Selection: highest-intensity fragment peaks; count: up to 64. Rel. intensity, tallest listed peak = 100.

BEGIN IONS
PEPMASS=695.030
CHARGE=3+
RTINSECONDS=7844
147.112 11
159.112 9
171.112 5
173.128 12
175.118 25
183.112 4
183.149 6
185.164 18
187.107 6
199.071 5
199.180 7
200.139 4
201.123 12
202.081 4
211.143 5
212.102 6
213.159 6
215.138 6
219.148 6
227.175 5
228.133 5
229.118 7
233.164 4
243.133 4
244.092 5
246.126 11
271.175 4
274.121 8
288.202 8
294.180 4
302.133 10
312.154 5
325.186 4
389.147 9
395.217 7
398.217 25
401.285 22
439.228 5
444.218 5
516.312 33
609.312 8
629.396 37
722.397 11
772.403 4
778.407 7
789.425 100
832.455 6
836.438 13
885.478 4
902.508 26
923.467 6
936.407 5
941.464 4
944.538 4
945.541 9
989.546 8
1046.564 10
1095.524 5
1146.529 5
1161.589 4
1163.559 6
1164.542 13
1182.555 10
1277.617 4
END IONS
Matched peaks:
- 173.128: internal-SI-CO
- 175.118: y1
- 183.112: internal-SI-H2O
- 199.180: internal-IL-CO
- 200.139: internal-NI-CO
- 201.123: internal-SI
- 202.081: internal-NS
- 212.102: internal-PN
- 227.175: internal-IL
- 228.133: internal-NI
- 229.118: internal-LD
- 233.164: a2
- 246.126: internal-IC[Carbamidomethyl]-CO
- 271.175: y2-NH3
- 274.121: internal-IC[Carbamidomethyl]
- 288.202: y2
- 325.186: internal-PNI
- 389.147: internal-C[Carbamidomethyl]LD
- 395.217: y6++
- 398.217: b3
- 401.285: y3
- 439.228: internal-PNIN
- 516.312: y4
- 609.312: b5
- 629.396: y5
- 722.397: b6
- 772.403: y6-NH3
- 789.425: y6
- 836.438: b7
- 885.478: y7-NH3
- 902.508: y7
- 923.467: b8
- 989.546: y8
- 1046.564: y9
- 1163.559: b11-H2O
- 1164.542: b11-NH3
- 1277.617: b12-NH3
Plausible peptides:
- IFHPNINSNGSIC[Carbamidomethyl]LDILR (confidence 99%)
PTMs: carbamidomethylation on C13 | Chemical formula: C91H147N27O27S | Matched intensity: 74% | Bond coverage: 14 of 17 | Source protein: E2 ubiquitin-conjugating enzyme (UBE2D1, A0A671YZP1) | Order taken from the database: I1-H3, P4-N5

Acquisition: Species sampled: Sparus aurata. The sample: material: skin mucus; treatment: hypoxia. The enzyme used for digestion was trypsin. Spectra from Q Exactive.